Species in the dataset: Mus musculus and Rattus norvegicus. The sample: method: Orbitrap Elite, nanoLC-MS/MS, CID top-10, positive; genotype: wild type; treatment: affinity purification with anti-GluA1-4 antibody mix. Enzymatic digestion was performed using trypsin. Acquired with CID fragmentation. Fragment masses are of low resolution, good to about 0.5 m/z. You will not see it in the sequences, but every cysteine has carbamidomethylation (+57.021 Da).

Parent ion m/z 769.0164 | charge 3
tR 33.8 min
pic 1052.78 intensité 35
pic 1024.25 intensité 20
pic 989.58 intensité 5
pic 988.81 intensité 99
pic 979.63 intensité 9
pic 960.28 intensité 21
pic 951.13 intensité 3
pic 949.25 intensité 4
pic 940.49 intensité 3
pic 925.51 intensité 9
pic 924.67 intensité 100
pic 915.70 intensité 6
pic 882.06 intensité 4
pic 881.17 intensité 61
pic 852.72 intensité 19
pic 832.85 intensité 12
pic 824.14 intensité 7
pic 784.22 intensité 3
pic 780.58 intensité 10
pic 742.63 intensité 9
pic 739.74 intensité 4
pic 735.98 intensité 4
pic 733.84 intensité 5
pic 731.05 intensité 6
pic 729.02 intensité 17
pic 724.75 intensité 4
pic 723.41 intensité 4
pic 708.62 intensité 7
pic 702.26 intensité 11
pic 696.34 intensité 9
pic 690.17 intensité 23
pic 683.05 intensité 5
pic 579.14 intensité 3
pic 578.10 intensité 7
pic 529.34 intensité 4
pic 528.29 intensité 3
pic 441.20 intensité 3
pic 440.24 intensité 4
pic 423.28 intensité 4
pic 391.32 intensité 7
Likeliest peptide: NSGAGASGGSGSGENGRVVSQ(-nh3)DFPK
Posterior probability: 45%
Other possibilities: NSGAGASGGSGSGEN(-nh3)GRVVSQDFPK 20%
Explained peaks (best match):
pic 1052.78 intensité 35 [y23(2+)]
pic 1024.25 intensité 20 [y22(2+)]
pic 989.58 intensité 5 [n/a]
pic 988.81 intensité 99 [y21(2+)]
pic 979.63 intensité 9 [y21-H2O(2+)]
pic 960.28 intensité 21 [y20(2+)]
pic 951.13 intensité 3 [n/a]
pic 949.25 intensité 4 [n/a]
pic 940.49 intensité 3 [n/a]
pic 925.51 intensité 9 [n/a]
pic 924.67 intensité 100 [y19(2+)]
pic 915.70 intensité 6 [n/a]
pic 882.06 intensité 4 [n/a]
pic 881.17 intensité 61 [y18(2+)]
pic 852.72 intensité 19 [y17(2+)]
pic 832.85 intensité 12 [n/a]
pic 824.14 intensité 7 [y16(2+)]
pic 784.22 intensité 3 [n/a]
pic 780.58 intensité 10 [y15(2+)]
pic 742.63 intensité 9 [n/a]
pic 739.74 intensité 4 [n/a]
pic 735.98 intensité 4 [n/a]
pic 733.84 intensité 5 [n/a]
pic 731.05 intensité 6 [n/a]
pic 729.02 intensité 17 [n/a]
pic 724.75 intensité 4 [n/a]
pic 723.41 intensité 4 [n/a]
pic 708.62 intensité 7 [y13(2+)]
pic 702.26 intensité 11 [b17(2+) or y23(3+)]
pic 696.34 intensité 9 [y23-H2O(3+) or y23-NH3(3+)]
pic 690.17 intensité 23 [n/a]
pic 683.05 intensité 5 [n/a]
pic 579.14 intensité 3 [n/a]
pic 578.10 intensité 7 [n/a]
pic 529.34 intensité 4 [n/a]
pic 528.29 intensité 3 [b7-NH3]
pic 441.20 intensité 3 [n/a]
pic 440.24 intensité 4 [b6-H2O]
pic 423.28 intensité 4 [n/a]
pic 391.32 intensité 7 [y3]